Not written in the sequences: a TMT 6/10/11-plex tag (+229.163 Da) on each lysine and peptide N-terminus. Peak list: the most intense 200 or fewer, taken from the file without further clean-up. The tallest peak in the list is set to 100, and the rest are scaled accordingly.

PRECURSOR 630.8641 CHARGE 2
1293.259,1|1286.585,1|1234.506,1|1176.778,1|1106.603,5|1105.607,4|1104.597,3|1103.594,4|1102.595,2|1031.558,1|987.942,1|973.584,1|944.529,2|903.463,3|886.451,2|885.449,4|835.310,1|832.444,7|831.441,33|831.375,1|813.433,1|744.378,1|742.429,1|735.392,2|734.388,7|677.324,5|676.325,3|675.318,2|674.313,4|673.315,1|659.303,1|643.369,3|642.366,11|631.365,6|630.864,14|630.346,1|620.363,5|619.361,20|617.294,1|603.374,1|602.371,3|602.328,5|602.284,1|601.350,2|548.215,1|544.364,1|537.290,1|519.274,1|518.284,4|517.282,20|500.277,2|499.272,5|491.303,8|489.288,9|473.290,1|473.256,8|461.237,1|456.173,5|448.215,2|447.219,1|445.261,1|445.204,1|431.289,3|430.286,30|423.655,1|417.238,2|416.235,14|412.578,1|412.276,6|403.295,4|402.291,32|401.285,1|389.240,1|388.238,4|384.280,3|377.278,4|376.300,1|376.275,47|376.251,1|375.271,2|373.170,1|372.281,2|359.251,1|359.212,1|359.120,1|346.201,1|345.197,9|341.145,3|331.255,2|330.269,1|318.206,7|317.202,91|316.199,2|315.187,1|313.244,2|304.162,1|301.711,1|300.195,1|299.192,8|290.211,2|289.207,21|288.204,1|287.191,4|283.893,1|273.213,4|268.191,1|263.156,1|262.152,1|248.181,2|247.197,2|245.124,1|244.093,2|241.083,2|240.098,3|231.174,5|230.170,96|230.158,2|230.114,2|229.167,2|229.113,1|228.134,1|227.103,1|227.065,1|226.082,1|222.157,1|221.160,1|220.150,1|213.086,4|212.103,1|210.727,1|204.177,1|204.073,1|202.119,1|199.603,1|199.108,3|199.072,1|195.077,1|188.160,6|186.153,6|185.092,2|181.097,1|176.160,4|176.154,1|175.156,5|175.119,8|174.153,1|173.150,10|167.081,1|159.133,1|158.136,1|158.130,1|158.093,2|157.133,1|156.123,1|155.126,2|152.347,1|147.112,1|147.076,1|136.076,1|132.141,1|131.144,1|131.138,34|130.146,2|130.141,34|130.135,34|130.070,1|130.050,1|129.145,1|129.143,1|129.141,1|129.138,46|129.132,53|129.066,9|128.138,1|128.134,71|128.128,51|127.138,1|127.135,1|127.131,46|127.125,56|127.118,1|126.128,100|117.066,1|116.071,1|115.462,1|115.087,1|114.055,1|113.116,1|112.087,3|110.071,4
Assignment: SIPDQDK
Match confidence: 98%
Elemental formula: C49[13C]8H95N11[15N]2O18 | Calculated monoisotopic mass: 1259.7127 Da | Precursor error: +0.7 ppm | Backbone bonds with an ion: 6 of 6 | Measured neutral mass: 1259.714 Da
Peak identities: y1 +K at 376.275, y2 +D at 491.303, y3 +Q at 619.361, y4 +D at 734.388, y5 +P at 831.441, y6 +I at 944.529, b1 +S at 317.202, b2 +I at 430.286, b4 +PD at 642.366, b6 +QD at 885.449, y1-NH3 at 359.251, y2-H2O at 473.290, y3-H2O at 601.350, y5-H2O at 813.433, b2-H2O at 412.276, a1 at 289.207, a2 at 402.291, parent^2 at 630.864, int(PD-CO) at 185.092, int(PD) at 213.086, int(DQ) at 244.093, int(PDQ) at 341.145, int(DQD) at 359.120, int(PDQD) at 456.173, intact tag at 230.170, reporter ion at 126.128, reporter ion at 127.118, reporter ion at 127.125, reporter ion at 127.131, reporter ion at 127.135, reporter ion at 127.138, reporter ion at 128.128, reporter ion at 128.134, reporter ion at 128.138, reporter ion at 129.132, reporter ion at 129.138, reporter ion at 129.141, reporter ion at 129.143, reporter ion at 129.145, reporter ion at 130.135, reporter ion at 130.141, reporter ion at 130.146, reporter ion at 131.138, reporter ion at 131.144, reporter ion 13C at 132.141, intact tag 13C at 231.174, a1 13C at 290.211, b1 13C at 318.206, y1 13C at 377.278, a2 13C at 403.295, b2 13C at 431.289, y3 13C at 620.363, parent^2 13C at 631.365, b4 13C at 643.369, y4 13C at 735.392, y5 13C at 832.444, b6 13C at 886.451

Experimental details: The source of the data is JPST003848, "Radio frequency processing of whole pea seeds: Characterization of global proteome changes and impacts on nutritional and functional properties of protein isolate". Sample species: Lathyrus oleraceus subsp. oleraceus. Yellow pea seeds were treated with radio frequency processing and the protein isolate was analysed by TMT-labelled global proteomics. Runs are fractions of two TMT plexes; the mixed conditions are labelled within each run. Sample conditions: material: seed protein isolate. Cleavage enzyme: trypsin. Measured on Q Exactive (HCD).